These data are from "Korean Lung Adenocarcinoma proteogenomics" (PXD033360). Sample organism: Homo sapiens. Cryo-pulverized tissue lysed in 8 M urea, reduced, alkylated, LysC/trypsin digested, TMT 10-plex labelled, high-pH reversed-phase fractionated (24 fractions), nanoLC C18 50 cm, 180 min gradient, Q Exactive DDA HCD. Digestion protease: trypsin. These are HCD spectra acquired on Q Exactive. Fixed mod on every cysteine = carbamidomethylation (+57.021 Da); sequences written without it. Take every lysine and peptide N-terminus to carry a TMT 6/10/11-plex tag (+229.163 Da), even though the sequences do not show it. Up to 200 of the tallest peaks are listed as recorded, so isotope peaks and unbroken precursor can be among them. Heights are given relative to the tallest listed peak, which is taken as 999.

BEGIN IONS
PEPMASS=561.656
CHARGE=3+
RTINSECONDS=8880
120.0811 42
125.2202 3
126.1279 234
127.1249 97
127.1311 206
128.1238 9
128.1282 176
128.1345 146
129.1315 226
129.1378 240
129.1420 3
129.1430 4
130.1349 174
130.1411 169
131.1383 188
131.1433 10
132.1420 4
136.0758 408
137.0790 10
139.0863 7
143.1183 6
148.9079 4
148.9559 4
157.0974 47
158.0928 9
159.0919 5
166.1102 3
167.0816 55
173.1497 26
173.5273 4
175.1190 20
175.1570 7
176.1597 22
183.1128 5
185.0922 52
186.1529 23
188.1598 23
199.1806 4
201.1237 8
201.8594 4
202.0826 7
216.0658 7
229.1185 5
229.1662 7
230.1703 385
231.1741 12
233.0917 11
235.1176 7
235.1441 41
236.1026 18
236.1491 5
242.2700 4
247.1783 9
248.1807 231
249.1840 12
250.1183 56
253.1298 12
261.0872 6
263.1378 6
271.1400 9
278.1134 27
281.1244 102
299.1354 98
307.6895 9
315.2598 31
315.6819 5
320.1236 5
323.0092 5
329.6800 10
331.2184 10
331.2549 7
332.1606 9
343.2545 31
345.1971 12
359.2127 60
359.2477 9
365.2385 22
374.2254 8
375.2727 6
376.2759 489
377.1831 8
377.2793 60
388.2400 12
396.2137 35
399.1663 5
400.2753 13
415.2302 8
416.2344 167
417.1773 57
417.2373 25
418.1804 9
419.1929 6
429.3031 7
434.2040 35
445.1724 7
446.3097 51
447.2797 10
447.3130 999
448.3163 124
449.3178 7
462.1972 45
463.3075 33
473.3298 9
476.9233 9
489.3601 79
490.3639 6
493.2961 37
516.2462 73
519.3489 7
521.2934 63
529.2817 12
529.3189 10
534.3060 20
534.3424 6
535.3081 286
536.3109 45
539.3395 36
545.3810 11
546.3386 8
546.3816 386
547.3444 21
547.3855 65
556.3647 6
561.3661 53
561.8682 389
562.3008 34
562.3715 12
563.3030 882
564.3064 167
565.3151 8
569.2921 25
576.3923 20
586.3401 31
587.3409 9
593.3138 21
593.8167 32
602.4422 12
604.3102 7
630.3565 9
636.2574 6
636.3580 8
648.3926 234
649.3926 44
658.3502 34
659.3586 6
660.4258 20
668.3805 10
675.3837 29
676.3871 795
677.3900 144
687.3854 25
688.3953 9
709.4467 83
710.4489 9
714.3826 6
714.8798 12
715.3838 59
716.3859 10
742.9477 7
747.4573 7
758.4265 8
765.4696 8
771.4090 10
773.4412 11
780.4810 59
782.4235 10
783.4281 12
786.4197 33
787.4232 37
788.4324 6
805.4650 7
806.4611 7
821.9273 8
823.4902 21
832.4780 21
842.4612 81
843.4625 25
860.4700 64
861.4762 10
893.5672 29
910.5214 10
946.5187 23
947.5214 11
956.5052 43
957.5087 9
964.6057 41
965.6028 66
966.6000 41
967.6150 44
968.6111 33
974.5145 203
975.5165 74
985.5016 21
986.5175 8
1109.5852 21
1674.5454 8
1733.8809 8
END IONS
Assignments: 376.2759 -> y1, 447.3130 -> y2, 546.3816 -> y3, 709.4467 -> y4, 823.4902 -> y5, 910.5214 -> y6, 374.2254 -> y8³⁺, 359.2127 -> b1, 416.2344 -> b2, 563.3030 -> b3, 676.3871 -> b4, 773.4412 -> b5, 860.4700 -> b6, 974.5145 -> b7, 359.2477 -> y1-NH3, 429.3031 -> y2-H2O, 842.4612 -> b6-H2O, 956.5052 -> b7-H2O, 331.2184 -> a1, 388.2400 -> a2, 535.3081 -> a3, 648.3926 -> a4, 832.4780 -> a6, 946.5187 -> a7, 157.0974 -> int(PS-CO), 167.0816 -> int(PS-H2O), 185.0922 -> int(PS), 202.0826 -> int(SN), 235.1441 -> int(YV-CO), 250.1183 -> int(NY-CO), 263.1378 -> int(YV), 278.1134 -> int(NY), 281.1244 -> int(PSN-H2O), 299.1354 -> int(PSN), 377.1831 -> int(NYV), 462.1972 -> int(PSNY), 120.0811 -> immonium F, 136.0758 -> immonium Y, 230.1703 -> intact tag, 126.1279 -> reporter ion, 127.1249 -> reporter ion, 127.1311 -> reporter ion, 128.1238 -> reporter ion, 128.1282 -> reporter ion, 128.1345 -> reporter ion, 129.1315 -> reporter ion, 129.1378 -> reporter ion, 129.1420 -> reporter ion, 129.1430 -> reporter ion, 130.1349 -> reporter ion, 130.1411 -> reporter ion, 131.1383 -> reporter ion, 131.1433 -> reporter ion, 132.1420 -> reporter ion+i, 137.0790 -> immonium Y+i, 231.1741 -> intact tag+i, 236.1491 -> int(YV-CO)+i, 377.2793 -> y1+i, 417.2373 -> b2+i, 448.3163 -> y2+i, 449.3178 -> y2+2i, 536.3109 -> a3+i, 547.3855 -> y3+i, 564.3064 -> b3+i, 565.3151 -> b3+2i, 649.3926 -> a4+i, 677.3900 -> b4+i, 710.4489 -> y4+i, 843.4625 -> b6-H2O+i, 861.4762 -> b6+i, 947.5214 -> a7+i, 957.5087 -> b7-H2O+i, 975.5165 -> b7+i
Hits:
* EGFIPSNYVAK [0.99]
PTMs: only the fixed ones
Formula: C73[13C]8H125N15[15N]2O21
Theoretical neutral mass: 1681.9445 Da
Explained intensity: 76%
Cleavages seen: 10 of 10
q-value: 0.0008
Protein match: Tyrosine-protein kinase Lyn (LYN, P07948)
Position in protein: 110-120
Organism: Homo sapiens
Order taken from the database: none